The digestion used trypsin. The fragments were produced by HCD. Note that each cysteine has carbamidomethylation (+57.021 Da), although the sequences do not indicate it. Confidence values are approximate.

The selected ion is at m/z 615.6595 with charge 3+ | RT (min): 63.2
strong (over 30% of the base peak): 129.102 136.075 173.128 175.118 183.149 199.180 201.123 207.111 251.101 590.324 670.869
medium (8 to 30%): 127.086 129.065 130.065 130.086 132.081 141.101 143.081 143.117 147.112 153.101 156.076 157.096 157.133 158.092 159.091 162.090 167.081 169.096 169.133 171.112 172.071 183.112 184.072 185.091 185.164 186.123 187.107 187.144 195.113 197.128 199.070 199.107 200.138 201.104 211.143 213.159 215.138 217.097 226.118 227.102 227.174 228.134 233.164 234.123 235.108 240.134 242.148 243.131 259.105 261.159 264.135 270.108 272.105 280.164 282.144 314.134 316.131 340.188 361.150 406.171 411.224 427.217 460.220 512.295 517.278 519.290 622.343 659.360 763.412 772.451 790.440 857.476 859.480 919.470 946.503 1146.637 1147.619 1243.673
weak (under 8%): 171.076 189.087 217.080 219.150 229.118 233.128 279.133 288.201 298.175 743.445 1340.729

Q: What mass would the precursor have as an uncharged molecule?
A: 1843.957 Da. Working: subtract the proton mass 1.00728 from the m/z, then multiply by 3.

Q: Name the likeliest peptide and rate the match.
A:
  FSGNVPPSISSLFSHLR (99%)

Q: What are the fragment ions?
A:
mz,ion
158.092,y1-NH3
175.118,y1
207.111,a2
217.097,b2-H2O
235.108,b2
259.105,int(SGN)
264.135,a3
280.164,int(PSI-H2O)
282.144,int(PPS)
288.201,y2
298.175,int(PSI)
406.171,b4
512.295,y4
622.343,y11++
659.360,y5
670.869,y12++
772.451,y6
859.480,y7
946.503,y8
1146.637,y10
1243.673,y11
1340.729,y12

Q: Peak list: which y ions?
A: y1, y2, y4, y5, y6, y7, y8, y10, y11 and y12.

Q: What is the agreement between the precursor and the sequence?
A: A theoretical m/z of 615.6600 puts the error at -0.8 ppm.

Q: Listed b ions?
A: b2 and b4.

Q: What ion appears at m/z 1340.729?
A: The ion observed at m/z 1340.729 is y12. It represents the last 12 residues (PPSISSLFSHLR), charge 1+.